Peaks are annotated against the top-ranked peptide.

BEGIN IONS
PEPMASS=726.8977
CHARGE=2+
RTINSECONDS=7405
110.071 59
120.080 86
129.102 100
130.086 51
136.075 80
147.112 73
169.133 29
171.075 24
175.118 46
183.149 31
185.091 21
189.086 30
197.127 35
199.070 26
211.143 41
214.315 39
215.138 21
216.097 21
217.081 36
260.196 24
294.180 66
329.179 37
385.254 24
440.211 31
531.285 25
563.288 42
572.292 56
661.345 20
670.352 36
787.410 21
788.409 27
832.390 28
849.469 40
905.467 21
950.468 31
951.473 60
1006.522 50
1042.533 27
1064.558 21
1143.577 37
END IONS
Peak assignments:
147.112: y_1 +K
294.180: y_2 +F
905.467: y_7
1006.522: y_8 +T
1143.577: y_9 +H
572.292: y_9++
670.352: y_11++ +PV
211.143: b_2 +LP
129.102: y_1-H2O
130.086: y_1-NH3
563.288: y_9-H2O++
661.345: y_11-H2O++
1042.533: b_9-H2O
183.149: a_2
169.133: int(PV-CO)
197.127: int(PV)
110.071: imm H
120.080: imm F
136.075: imm Y
Candidate: LPVHTTYFTVFK - 99%
Chemical formula: C72H105N15O17
Calculated mass: 1451.7813 Da
Error: -0.3 ppm
Share of listed intensity explained: 60%
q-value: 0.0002
Precursor neutral mass: 1451.781 Da

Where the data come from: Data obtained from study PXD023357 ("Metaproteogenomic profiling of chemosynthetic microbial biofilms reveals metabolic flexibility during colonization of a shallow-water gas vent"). Metaproteogenomic study of filamentous chemosynthetic microbial biofilms at a shallow-water CO2/H2S gas vent, comparing a young biofilm (grown 4 days on glass slides) with an established filament community on rocks. One sample of each stage was analysed by label-free metaproteomics, with metagenomes used for protein identification. enzyme=trypsin.